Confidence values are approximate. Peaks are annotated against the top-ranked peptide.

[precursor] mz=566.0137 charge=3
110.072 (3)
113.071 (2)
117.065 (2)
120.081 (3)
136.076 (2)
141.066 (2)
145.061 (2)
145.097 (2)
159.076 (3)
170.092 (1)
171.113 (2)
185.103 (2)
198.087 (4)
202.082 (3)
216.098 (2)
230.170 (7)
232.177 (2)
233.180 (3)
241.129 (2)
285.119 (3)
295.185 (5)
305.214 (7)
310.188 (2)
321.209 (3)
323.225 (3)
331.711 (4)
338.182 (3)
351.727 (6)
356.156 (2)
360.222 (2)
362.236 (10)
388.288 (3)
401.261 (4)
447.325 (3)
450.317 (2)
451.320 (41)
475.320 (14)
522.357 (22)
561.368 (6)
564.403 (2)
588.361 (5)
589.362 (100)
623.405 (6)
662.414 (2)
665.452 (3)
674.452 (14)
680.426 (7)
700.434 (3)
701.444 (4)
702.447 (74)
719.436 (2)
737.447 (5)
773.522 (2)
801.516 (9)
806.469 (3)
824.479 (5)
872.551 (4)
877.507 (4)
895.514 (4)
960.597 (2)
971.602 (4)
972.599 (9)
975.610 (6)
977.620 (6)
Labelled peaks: 451.320 [y1] | 522.357 [y2] | 623.405 [y3] | 680.426 [y4] | 737.447 [y5] | 824.479 [y6] | 895.514 [y7] | 362.236 [b1] | 475.320 [b2] | 589.362 [b3] | 702.447 [b4] | 801.516 [b5] | 872.551 [b6] | 662.414 [y4-18] | 331.711 [y4-18^2] | 719.436 [y5-18] | 360.222 [y5-18^2] | 806.469 [y6-18] | 877.507 [y7-18] | 447.325 [a2] | 561.368 [a3] | 674.452 [a4] | 773.522 [a5] | 117.065 [SG-28 internal] | 141.066 [AS-18 internal] | 145.061 [SG internal] | 159.076 [AS internal] | 171.113 [VA internal] | 198.087 [ASG-18 internal] | 202.082 [SGG internal] | 216.098 [ASG internal] | 305.214 [intact tag]
Putative IDs:
  (tmtpro)-GLNLVASGGTAK(tmtpro) | confident
PTMs: a TMTpro tag on the N-terminus and a TMTpro tag on K12; Theoretical neutral mass: 1695.0176 Da; Explained intensity: 78%; Backbone bonds with an ion: 11 of 11; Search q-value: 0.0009; Source protein: Bifunctional purine biosynthesis protein ATIC (ATIC, P31939); Taxon: Homo sapiens; Neutral mass: 1695.019 Da; Termini: one end was not made by the enzyme

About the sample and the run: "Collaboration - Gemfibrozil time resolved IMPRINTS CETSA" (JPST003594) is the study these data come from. Sample from Homo sapiens. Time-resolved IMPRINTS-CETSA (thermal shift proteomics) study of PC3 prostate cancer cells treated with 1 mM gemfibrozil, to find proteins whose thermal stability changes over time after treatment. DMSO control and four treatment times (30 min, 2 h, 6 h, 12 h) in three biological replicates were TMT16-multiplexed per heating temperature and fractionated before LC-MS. Experimental condition: strain: PC3; fraction: 17. Peptides were generated by digestion with trypsin. Precursors were fragmented using HCD; instrument: Q Exactive.